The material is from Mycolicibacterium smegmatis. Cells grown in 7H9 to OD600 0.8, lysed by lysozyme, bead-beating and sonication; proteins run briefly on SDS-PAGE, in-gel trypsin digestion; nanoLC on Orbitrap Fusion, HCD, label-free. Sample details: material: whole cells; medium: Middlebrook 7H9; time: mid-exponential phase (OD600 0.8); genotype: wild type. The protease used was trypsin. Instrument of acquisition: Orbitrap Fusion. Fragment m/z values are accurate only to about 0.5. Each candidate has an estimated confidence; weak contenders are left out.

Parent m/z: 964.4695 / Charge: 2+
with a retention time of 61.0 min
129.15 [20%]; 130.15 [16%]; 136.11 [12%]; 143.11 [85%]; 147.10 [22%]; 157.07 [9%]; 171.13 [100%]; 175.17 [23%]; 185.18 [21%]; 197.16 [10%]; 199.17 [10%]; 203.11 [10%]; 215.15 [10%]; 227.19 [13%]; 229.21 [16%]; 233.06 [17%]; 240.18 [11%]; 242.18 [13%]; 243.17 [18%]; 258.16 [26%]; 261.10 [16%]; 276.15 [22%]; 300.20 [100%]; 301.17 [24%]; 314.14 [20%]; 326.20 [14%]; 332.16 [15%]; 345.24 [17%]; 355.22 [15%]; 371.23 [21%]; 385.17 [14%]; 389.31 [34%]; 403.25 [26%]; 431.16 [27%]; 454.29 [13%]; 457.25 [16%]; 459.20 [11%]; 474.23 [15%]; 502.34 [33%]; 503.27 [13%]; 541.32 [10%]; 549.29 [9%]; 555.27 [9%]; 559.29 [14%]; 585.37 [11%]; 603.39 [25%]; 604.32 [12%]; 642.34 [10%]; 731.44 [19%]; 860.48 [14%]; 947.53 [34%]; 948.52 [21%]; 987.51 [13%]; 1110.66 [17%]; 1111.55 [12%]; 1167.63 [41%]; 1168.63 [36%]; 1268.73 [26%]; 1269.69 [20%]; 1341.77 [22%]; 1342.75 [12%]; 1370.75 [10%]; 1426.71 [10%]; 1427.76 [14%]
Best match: AVEMAGTTGYSEQTLLEK, 99%
PTMs: none
Theoretical neutral mass: 1926.9245 Da
Matched intensity: 66%
Cleavages seen: 16 of 17
Protein match: Acyl-CoA dehydrogenase (fadE23, I7G5N6)
Location: 354-371
Stretches of unproven order: A1-V2
Explained peaks: [(171.13, "b2"), (300.20, "b3"), (143.11, "a2"), (1167.63, "y10"), (1168.63, "y10 isotope"), (947.53, "y8"), (389.31, "y3"), (502.34, "y4"), (431.16, "b4"), (403.25, "a4"), (258.16, "y2-18"), (1268.73, "y11"), (603.39, "y5"), (147.10, "y1"), (276.15, "y2"), (371.23, "y3-18"), (948.52, "y8 isotope"), (1269.69, "y11 isotope"), (129.15, "y1-18"), (731.44, "y6"), (1110.66, "y9"), (474.23, "a5"), (559.29, "b6"), (860.48, "y7"), (503.27, "y4 isotope"), (604.32, "y5 isotope"), (136.11, "Imm-Y"), (1111.55, "y9 isotope"), (585.37, "y5-18"), (1426.71, "y13"), (642.34, "b7-18"), (541.32, "b6-18")]